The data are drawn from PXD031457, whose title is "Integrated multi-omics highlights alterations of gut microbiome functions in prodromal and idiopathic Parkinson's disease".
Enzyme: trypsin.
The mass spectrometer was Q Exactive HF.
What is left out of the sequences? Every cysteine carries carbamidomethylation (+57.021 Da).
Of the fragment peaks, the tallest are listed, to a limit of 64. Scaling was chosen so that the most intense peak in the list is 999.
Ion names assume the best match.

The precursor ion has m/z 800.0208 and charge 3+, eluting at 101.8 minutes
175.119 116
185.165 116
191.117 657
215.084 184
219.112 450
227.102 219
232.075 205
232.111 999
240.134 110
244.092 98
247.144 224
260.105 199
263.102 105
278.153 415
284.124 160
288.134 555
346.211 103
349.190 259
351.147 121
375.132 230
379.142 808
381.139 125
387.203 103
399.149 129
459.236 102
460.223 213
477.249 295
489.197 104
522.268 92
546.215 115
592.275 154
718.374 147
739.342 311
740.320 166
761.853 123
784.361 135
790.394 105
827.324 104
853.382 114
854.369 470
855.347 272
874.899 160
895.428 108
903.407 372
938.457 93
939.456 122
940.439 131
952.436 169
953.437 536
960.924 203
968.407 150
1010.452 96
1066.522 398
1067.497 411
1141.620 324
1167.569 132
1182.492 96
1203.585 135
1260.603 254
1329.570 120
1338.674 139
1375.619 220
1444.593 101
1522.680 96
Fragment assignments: CV-CO internal (232.111) | b3 (379.142) | a2 (191.117) | y8 (953.437) | y7 (854.369) | b2 (219.112) | y2 (278.153) | y9 (1066.522) | y16^2+ (903.407) | y6 (739.342) | y4 (477.249) | y3 (349.190) | y11 (1260.603) | CVD internal (375.132) | y12 (1375.619) | PE internal (227.102) | y4-NH3 (460.223) | AC internal (232.075) | y17^2+ (960.924) | CV internal (260.105) | GPE internal (284.124) | y15^2+ (874.899) | y5 (592.275) | y10 (1203.585) | DGPE internal (399.149) | y13^2+ (761.853) | a3 (351.147) | PEFDG internal (546.215) | FD internal (263.102) | PEFD internal (489.197) | y4-H2O (459.236) | DQ internal (244.092) | y18^2+ (1010.452)
Candidates, best first:
#1 FACVDGPEFDGHLVDFDQAMK, confident
Error: +0.0 ppm
Matched intensity: 65%
Cleavages seen: 17 of 20